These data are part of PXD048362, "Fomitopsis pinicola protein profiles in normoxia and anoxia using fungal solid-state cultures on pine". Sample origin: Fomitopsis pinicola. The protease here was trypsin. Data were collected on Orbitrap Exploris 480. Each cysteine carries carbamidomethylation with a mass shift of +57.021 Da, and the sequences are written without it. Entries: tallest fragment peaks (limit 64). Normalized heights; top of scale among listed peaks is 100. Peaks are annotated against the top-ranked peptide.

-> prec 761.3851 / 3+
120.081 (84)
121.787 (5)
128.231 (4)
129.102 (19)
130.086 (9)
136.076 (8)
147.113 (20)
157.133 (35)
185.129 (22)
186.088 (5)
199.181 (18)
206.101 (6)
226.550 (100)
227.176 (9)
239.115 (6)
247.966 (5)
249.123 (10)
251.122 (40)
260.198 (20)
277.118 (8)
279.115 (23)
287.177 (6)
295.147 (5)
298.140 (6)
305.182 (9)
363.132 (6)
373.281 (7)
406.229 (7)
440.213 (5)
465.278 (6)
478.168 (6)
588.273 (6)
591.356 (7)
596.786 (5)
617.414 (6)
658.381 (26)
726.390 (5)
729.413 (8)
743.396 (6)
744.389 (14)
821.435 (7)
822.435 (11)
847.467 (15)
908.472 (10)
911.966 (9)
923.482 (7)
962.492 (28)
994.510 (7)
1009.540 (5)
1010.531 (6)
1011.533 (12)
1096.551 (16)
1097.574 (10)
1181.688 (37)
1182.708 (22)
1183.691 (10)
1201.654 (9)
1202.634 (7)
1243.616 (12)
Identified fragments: 147.113: y1 +K; 260.198: y2 +I; 1181.688: y10; 591.356: y10++; 185.129: b2 +AL; 129.102: y1-H2O; 130.086: y1-NH3; 157.133: a2; 363.132: internal-TGGM[+15.9949]; 120.081: imm(F); 136.076: imm(Y)
Sequence: ALFEDTGGM[+15.9949]YPELITRPDIK
Est. probability: 90%
Lower-ranked matches: none
Formula: C102H160N24O33S | Theoretical neutral mass: 2281.1300 Da | Mass error: +1.5 ppm | Intensity explained: 32% | Bond coverage: 4 of 19 | Residues the ladder does not order: A1-L2, F3-Y10, P11-D18
Probably mixed in: MFFSTSYPAELTK, 2+, precursor 761.37. Ions: 279.115: b2; 658.381: y6; 908.472: y8; 1096.551: y10; 1243.616: y11